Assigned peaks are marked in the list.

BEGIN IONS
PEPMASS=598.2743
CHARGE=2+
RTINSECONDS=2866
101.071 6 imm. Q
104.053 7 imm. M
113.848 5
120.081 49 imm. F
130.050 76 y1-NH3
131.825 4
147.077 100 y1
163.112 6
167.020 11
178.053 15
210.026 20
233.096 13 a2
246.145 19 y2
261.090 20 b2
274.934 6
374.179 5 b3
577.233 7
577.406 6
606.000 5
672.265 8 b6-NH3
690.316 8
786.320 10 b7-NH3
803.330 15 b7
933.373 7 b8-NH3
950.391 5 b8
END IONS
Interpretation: MELSNNNFVQ
Assignment confidence: 99%
Alternative assignments: none found
Modifications: none | Elemental formula: C50H78N14O18S | Intensity explained: 79% | Bonds covered: 5 of 9 | Order taken from the database: M1-E2, S4-N7

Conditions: For digestion, trypsin was used. These are HCD spectra acquired on Q Exactive.